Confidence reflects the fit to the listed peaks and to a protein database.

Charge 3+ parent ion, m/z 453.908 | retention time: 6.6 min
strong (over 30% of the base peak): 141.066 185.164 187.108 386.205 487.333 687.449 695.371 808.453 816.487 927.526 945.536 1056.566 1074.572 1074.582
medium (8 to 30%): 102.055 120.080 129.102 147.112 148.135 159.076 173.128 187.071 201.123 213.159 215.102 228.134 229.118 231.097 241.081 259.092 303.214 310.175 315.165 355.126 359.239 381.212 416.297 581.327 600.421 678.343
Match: ADVEEESLALRK
How sure: high
Other contenders: nothing close
Modifications: none; Molecular formula: C57H98N16O22; Calculated monoisotopic mass: 1358.7042 Da; Cleavages seen: 10 of 11; Order not shown by the fragments: A1-D2
Explained peaks: 687.449 y6, 487.333 y4, 816.487 y7, 945.536 y8, 1056.566 y9-H2O, 1074.582 y9, 927.526 y8-H2O, 187.071 b2, 159.076 a2, 600.421 y5, 416.297 y3, 147.112 y1, 129.102 y1-H2O, 102.055 Imm-E, 303.214 y2

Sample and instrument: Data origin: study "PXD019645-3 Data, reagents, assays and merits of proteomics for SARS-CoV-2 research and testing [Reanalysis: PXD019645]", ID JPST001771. The sample: material: cells. Enzyme: trypsin. MS used: Orbitrap Fusion Lumos.